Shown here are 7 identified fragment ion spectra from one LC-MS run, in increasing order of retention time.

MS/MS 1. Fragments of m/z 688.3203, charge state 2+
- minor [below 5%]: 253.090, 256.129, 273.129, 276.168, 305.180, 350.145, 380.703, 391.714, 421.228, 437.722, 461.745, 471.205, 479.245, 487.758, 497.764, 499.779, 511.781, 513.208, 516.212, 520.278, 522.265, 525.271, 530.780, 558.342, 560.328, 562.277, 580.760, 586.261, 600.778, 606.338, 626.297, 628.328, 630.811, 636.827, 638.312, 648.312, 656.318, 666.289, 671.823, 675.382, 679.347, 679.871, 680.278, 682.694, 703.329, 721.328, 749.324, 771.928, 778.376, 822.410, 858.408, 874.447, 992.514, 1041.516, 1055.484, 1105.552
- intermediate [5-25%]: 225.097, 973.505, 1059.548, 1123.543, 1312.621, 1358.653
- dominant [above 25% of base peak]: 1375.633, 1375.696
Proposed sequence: DHPTFIEDVM(+15.99)R
Confidence in the match: probable, 90%
Chemical formula: C59H90N16O20S; Bond coverage: 5 of 10; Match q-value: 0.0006; Organism: Caulobacter vibrioides
Assignments:
421.228  y3
778.376  y6
1123.543  y9
562.277  y9^2
630.811  y10^2
253.090  b2
350.145  b3
1059.548  y9-64
1105.552  y9-18
225.097  a2
656.318  precursor-64^2
1375.633  precursor
Probable co-eluting peptide: EAALHVSNVAVVDSNGKPTR, 3+, precursor 688.70. Ions: y2 276.168, b5 522.265, b8 822.410, y9 973.505, b10 992.514

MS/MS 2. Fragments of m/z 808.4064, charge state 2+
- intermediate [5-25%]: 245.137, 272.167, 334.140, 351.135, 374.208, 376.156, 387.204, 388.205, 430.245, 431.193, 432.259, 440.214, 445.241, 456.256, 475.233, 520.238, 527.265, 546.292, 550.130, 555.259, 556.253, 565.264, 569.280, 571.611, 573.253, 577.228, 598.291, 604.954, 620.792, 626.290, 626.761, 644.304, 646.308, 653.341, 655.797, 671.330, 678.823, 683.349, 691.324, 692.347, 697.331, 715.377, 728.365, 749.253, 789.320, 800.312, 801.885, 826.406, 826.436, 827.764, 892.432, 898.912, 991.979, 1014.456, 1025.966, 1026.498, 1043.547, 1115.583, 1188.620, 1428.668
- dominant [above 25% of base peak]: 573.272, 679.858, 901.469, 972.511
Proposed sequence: ADAPFAAAPISGDTVRG
Confidence in the match: probable, 90%
Chemical formula: C70H110N20O24; Bond coverage: 6 of 16; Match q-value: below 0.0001; Organism: Caulobacter vibrioides
Assignments:
432.259  y4
901.469  y9
972.511  y10
1043.547  y11
679.858  y14^2
715.377  y15^2
573.272  b6
644.304  b7
555.259  b6-18
626.290  b7-18
697.331  b8-18
387.204  internal APFA
431.193  internal DAPF

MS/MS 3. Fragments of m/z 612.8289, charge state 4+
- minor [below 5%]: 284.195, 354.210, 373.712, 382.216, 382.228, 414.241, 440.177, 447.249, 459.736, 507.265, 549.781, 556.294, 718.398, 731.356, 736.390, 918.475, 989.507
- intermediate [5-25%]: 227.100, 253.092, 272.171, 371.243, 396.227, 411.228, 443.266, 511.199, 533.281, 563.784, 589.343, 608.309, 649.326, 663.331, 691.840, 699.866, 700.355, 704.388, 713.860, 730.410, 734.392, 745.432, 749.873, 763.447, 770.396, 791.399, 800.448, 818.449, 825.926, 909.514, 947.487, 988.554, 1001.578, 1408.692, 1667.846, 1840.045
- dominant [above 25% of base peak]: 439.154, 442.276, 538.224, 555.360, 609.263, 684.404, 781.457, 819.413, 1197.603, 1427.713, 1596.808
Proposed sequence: HDADVAPLVAHAQTIGAPELAVPR
Confidence in the match: secure, 99%
Chemical formula: C108H174N32O33; Bond coverage: 18 of 23; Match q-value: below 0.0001; Organism: Caulobacter vibrioides
Assignments:
272.171  y2
371.243  y3
442.276  y4
555.360  y5
684.404  y6
781.457  y7
909.514  y9
730.410  y14^2
1840.045  y18
253.092  b2
439.154  b4
538.224  b5
609.263  b6
918.475  b9
459.736  b9^2
989.507  b10
563.784  b11^2
1197.603  b12
663.331  b13^2
713.860  b14^2
770.396  b15^2
1596.808  b16
1667.846  b17
947.487  b19^2
354.210  y3-17
763.447  y7-18
382.228  y7-18^2
1408.692  b14-18
227.100  internal PE
284.195  internal LVA
589.343  internal PLVAHA

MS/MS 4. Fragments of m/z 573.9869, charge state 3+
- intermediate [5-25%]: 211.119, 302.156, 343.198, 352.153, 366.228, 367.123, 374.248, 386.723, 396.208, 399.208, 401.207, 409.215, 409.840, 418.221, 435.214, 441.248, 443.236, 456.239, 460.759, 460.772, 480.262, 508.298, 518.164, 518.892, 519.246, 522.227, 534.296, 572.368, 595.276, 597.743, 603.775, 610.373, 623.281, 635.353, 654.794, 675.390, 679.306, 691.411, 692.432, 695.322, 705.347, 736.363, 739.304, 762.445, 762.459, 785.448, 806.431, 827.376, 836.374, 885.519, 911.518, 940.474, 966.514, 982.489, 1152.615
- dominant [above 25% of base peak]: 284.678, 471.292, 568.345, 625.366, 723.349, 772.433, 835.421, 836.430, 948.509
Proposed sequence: GEALDHVLLFGPPGLGK
Confidence in the match: probable, 90%
Chemical formula: C80H126N20O22; Bond coverage: 7 of 16; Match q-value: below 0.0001; Organism: Caulobacter vibrioides
Assignments:
471.292  y5
568.345  y6
284.678  y6^2
625.366  y7
772.433  y8
386.723  y8^2
885.519  y9
675.390  y13^2
623.281  b6
835.421  b8
418.221  b8^2
948.509  b9
1152.615  b11
409.215  b8-18^2
836.430  b8 M+1

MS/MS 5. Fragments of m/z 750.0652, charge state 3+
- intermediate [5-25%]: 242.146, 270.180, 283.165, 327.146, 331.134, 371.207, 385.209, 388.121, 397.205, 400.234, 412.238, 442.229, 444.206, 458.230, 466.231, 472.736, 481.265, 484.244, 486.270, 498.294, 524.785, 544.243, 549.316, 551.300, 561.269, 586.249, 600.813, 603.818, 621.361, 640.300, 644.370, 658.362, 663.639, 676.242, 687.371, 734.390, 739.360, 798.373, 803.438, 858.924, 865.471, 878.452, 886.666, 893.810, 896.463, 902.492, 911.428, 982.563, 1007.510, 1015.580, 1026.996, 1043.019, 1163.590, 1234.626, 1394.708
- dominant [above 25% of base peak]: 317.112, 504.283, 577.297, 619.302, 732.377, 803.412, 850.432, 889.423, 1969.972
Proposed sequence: SGGYLVINQTEALVAIDVNSGK
Confidence in the match: probable, 90%
Chemical formula: C98H162N26O34; Bond coverage: 7 of 21; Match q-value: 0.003; Organism: Caulobacter vibrioides
Assignments:
504.283  y5
619.302  y6
732.377  y7
803.438  y8
902.492  y9
1015.580  y10
577.297  b6
486.270  y5-18

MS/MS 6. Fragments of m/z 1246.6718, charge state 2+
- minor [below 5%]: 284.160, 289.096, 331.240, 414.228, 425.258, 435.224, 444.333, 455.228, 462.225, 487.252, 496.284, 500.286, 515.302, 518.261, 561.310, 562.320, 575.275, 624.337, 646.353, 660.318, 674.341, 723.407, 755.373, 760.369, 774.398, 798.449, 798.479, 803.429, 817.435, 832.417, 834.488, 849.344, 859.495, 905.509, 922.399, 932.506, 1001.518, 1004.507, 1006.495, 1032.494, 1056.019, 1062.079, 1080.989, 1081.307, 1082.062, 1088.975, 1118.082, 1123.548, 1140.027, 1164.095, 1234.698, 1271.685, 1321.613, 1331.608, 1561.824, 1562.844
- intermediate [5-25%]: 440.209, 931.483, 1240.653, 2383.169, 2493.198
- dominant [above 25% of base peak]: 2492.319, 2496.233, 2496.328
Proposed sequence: AGLEFGVTGVPETYLVGSDGVIIAK
Confidence in the match: probable, 90%
Chemical formula: C114H182N26O36; Bond coverage: 8 of 24; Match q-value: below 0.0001; Organism: Caulobacter vibrioides
Assignments:
331.240  y3
859.495  y9
1234.698  y12
1561.824  y15
518.261  b5
575.275  b6
674.341  b7
832.417  b9
931.483  b10
646.353  a7
2492.319  precursor

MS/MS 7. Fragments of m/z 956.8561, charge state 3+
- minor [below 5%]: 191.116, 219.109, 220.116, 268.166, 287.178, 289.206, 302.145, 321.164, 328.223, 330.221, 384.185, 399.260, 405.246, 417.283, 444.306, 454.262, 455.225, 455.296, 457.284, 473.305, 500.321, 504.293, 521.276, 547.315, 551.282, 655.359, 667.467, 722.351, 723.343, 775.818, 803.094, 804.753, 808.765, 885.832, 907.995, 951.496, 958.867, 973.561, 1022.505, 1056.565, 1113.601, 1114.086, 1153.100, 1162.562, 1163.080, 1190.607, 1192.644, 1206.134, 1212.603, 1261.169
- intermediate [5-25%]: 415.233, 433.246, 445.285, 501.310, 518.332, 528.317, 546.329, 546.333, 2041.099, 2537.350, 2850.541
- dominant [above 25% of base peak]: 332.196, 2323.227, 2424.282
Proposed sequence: AFLLTPNAPEAAALTGLVVETTEDLRR
Confidence in the match: probable, 90%
Chemical formula: C127H210N34O41; Bond coverage: 9 of 26; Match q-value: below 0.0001; Organism: Caulobacter vibrioides
Assignments:
444.306  y3
907.995  y17^2
2041.099  y19
1056.565  y20^2
1113.601  y21^2
2323.227  y22
2424.282  y23
2537.350  y24
219.109  b2
332.196  b3
445.285  b4
546.329  b5
551.282  y9-17^2
1153.100  y22-18^2
528.317  b5-18
191.116  a2
417.283  a4
518.332  a5
328.223  internal LLT
384.185  internal TPNA

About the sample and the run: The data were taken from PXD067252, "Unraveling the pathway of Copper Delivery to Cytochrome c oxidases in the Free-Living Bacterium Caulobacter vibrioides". The sample comes from Caulobacter vibrioides NA1000. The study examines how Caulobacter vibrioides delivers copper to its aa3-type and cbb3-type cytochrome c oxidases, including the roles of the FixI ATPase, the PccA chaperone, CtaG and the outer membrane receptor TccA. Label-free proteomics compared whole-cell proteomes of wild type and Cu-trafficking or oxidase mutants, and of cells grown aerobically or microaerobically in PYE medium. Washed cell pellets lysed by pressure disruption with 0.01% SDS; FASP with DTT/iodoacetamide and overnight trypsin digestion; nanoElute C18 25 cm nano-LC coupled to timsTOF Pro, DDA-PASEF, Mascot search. Enzyme used for proteolysis: trypsin. Mass spectrometer used: timsTOF Pro.